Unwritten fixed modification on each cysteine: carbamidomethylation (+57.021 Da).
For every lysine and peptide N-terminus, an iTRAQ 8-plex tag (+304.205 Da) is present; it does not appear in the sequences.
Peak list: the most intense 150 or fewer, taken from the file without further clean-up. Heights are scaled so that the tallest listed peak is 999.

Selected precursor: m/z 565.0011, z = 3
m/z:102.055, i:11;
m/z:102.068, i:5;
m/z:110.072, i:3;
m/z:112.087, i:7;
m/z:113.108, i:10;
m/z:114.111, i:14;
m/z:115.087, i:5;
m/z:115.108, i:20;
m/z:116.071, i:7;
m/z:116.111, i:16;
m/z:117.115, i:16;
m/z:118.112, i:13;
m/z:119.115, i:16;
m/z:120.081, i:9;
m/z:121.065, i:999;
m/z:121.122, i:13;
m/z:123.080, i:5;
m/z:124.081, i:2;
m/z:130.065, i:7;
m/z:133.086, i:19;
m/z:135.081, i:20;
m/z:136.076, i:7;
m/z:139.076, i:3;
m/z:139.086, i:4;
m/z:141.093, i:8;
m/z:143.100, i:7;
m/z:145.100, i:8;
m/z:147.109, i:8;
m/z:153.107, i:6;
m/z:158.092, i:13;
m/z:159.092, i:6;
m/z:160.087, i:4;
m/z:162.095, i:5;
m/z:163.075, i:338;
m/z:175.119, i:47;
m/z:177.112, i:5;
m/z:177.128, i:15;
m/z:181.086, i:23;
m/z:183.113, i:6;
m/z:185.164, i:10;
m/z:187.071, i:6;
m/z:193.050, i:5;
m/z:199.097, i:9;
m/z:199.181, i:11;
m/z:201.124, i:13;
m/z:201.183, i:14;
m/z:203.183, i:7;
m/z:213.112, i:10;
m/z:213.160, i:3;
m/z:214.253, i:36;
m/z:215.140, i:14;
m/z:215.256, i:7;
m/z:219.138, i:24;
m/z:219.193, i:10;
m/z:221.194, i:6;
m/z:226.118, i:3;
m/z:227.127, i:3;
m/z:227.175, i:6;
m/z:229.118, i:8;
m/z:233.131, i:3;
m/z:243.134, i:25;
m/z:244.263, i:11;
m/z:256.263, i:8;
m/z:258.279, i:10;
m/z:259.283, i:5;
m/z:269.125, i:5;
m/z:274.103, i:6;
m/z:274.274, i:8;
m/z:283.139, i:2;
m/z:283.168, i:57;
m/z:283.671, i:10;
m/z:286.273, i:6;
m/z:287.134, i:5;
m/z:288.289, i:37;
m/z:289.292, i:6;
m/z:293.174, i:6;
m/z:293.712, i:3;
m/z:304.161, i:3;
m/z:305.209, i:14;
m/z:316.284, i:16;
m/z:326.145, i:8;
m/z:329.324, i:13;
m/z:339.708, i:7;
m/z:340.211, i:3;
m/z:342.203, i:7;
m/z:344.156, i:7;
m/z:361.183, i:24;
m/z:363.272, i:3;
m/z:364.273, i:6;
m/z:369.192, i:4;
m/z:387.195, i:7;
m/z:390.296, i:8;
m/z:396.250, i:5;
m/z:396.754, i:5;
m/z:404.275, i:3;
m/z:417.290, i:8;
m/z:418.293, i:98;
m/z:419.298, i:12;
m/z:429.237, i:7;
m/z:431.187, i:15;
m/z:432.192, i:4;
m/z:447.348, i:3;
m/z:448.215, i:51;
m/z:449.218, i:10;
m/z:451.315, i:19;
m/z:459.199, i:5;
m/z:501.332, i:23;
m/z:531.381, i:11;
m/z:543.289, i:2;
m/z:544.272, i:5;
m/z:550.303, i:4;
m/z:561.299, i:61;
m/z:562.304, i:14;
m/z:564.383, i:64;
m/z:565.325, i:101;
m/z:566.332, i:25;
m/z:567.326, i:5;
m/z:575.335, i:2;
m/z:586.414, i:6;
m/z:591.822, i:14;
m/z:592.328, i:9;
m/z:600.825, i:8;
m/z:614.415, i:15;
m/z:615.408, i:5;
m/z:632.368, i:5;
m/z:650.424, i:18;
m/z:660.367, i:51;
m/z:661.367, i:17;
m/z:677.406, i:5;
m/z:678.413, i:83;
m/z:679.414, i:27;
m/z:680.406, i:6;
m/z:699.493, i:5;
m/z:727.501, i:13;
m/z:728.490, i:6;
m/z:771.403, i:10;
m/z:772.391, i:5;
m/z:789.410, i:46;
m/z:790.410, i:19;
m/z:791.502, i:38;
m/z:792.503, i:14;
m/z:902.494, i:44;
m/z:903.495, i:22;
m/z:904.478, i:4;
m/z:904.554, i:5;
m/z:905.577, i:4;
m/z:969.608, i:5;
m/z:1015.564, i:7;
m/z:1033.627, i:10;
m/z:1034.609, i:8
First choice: LM[Oxidation]LLLEVISGER 99%
Mods: oxidation on M2
Precursor error: +1.0 ppm
Share of listed intensity explained: 29%
Backbone bonds with an ion: 10 of 11
Precursor neutral mass: 1691.981 Da
Labelled peaks:
Imm-E	102.06
Imm-R-NH3	112.09
reporter	113.11
reporter	114.11
reporter	115.11
reporter	116.11
reporter	117.12
reporter	118.11
reporter	119.12
reporter	121.12
y1-NH3	158.09
y1	175.12
SGE internal	274.10
y2-NH3	287.13
y2	304.16
LEV internal	342.20
y3-NH3	344.16
y3	361.18
b1	418.29
b1 isotope	419.30
EVIS internal	429.24
y4-NH3	431.19
y4-NH3 isotope	432.19
y4	448.22
y4 isotope	449.22
b2-CH4SO	501.33
y5-H2O	543.29
y5-NH3	544.27
y5	561.30
y5 isotope	562.30
b3-CH4SO	614.42
a3	650.42
y6	660.37
y6 isotope	661.37
b3	678.41
b3 isotope	679.41
b4-CH4SO	727.50
y7-H2O	771.40
y7-NH3	772.39
y7	789.41
y7 isotope	790.41
b4	791.50
b4 isotope	792.50
y8	902.49
y8 isotope	903.50
b6	1033.63

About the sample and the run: The sample is from Homo sapiens. Sample conditions: material: uterosacral ligament connective tissue. The sample was digested using trypsin. Instrument for these spectra: Q Exactive.